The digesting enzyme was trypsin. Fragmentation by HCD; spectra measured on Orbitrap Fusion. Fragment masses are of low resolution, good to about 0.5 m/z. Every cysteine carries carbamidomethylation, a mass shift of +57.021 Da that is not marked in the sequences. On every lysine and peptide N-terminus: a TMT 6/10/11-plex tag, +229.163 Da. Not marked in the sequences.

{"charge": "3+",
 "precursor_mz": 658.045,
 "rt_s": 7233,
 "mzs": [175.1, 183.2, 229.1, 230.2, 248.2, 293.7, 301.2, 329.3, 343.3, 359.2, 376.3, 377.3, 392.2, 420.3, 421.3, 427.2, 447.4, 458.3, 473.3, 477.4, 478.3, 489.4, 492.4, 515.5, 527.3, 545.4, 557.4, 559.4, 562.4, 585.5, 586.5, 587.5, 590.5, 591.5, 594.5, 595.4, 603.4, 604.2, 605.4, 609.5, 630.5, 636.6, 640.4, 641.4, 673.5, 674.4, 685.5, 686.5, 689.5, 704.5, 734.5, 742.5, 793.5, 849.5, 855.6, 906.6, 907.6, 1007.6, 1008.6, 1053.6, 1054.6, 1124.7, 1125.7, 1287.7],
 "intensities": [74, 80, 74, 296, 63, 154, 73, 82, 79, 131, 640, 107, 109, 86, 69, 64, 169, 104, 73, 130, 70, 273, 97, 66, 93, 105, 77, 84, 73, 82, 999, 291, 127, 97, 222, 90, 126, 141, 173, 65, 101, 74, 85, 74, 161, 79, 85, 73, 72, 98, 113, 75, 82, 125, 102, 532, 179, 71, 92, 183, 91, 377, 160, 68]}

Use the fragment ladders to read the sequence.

The precursor m/z of 658.045 at charge 3+ translates to a neutral mass of 1971.113 Da.

y ions read from the C-terminal end; the starting point is water plus a proton (19.018):
y1 376.3: +357.3 = K(+229.16)
y2 489.4: +113.1 = L/I
y3 586.5: +97.1 = P
y4 685.5: +99.0 = V
How far from the last y ion to MH+? 1286.6 = unidentified residues

b ladder, read from the N-terminal end, beginning with a proton (1.007):
b1 329.3: +328.3 = V with the terminal +229.16
b2 492.4: +163.1 = Y
b3 605.4: +113.0 = L/I
b4 734.5: +129.1 = E
b5 849.5: +115.0 = D
b6 906.6: +57.1 = G
b7 1053.6: +147.0 = F
b8 1124.7: +71.1 = A
b9 1287.7: +163.0 = Y

The assignment is VYLEDGFAYVPLK, and calculation gives its mass as 1971.112 Da. The mass differences alone cannot distinguish L from I.

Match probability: 0.99
Assignments: 301.2 a1 | 329.3 b1 | 343.3 y4++ | 376.3 y1 | 377.3 y1 13C | 489.4 y2 | 492.4 b2 | 527.3 b7++ | 562.4 y8++ | 586.5 y3 | 605.4 b3 | 685.5 y4 | 734.5 b4 | 742.5 b11++ | 849.5 b5 | 906.6 b6 | 907.6 b6 13C | 1053.6 b7 | 1054.6 b7 13C | 1124.7 b8 | 1125.7 b8 13C | 1287.7 b9